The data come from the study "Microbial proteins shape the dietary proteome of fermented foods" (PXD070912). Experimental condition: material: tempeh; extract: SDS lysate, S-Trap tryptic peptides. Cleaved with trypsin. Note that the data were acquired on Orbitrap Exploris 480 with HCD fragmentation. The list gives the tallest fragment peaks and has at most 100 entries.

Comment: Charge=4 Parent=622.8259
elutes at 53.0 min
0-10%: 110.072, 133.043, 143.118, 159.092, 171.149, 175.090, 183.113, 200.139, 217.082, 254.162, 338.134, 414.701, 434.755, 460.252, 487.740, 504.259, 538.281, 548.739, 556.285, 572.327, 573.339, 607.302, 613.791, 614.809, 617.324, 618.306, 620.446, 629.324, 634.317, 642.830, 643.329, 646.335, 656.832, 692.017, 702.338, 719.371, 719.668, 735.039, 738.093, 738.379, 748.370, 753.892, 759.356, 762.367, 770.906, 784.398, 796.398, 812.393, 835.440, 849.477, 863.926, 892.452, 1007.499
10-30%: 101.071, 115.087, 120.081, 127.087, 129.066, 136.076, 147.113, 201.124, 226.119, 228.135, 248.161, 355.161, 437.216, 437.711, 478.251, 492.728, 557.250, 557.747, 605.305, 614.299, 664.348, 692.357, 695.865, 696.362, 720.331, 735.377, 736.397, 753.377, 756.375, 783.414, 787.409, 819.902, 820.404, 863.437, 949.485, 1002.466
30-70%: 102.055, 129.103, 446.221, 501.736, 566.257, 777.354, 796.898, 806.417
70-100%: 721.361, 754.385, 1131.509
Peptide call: AGVVGRQDISDVARN(+0.98)EGVSVTETK, 0.95
PTMs: deamidation on N15 | Monoisotopic mass: 2487.2565 Da | Matched intensity: 36%
Explained peaks: 101.071 [a2] | 102.055 [imm(E)] | 129.066 [b2] | 129.103 [y1-H2O] | 147.113 [y1] | 200.139 [a3] | 228.135 [b3] | 248.161 [y2] | 478.251 [y4] | 646.335 [y12++] | 664.348 [y6] | 695.865 [y13++] | 696.362 [y13++ isotope] | 721.361 [y20+++] | 753.377 [y14++] | 754.385 [y21+++] | 783.414 [b8] | 787.409 [y22+++] | 796.898 [y15++] | 806.417 [y23+++] | 863.437 [b17++] | 949.485 [y9]